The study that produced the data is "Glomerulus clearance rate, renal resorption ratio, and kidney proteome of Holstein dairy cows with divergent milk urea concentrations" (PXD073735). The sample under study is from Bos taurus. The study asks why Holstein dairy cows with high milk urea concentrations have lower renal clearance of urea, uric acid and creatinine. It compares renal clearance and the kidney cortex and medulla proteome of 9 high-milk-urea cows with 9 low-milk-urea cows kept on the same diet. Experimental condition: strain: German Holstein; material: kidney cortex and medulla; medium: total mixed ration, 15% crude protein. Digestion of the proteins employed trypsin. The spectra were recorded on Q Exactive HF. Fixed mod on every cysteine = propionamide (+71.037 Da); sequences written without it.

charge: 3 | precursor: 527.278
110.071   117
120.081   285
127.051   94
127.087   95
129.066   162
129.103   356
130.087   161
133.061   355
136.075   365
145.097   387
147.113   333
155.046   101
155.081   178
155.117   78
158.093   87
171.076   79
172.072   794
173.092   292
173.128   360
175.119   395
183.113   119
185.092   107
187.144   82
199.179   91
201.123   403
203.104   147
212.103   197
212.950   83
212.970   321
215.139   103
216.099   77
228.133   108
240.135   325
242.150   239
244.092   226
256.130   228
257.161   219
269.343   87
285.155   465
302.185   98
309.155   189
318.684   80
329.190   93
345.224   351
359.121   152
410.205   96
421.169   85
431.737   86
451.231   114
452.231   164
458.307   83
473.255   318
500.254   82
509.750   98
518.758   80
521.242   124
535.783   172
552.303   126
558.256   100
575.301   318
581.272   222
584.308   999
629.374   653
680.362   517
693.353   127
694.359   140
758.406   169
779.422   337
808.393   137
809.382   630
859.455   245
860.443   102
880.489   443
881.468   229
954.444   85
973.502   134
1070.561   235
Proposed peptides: {"GNIQPPNTEGNIGIR": "99%"}
Chemical formula: C66H110N22O23
Calculated mass: 1578.8114 Da
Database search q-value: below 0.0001
Protein: Acyl-coenzyme A synthetase ACSM1, mitochondrial (ACSM1, Q9BEA2)
Taxon: Bos taurus
Observed mass: 1578.812 Da
Peaks accounted for: 155.046 is b2-NH3; 158.093 is y1-NH3; 172.072 is b2; 175.119 is y1; 257.161 is a3; 285.155 is b3; 309.155 is int PPN; 345.224 is y3; 410.205 is int PPNT; 458.307 is y4; 535.783 is y10^2; 575.301 is y11-H2O^2; 584.308 is y11^2; 629.374 is y6; 758.406 is y7; 859.455 is y8; 973.502 is y9; 1070.561 is y10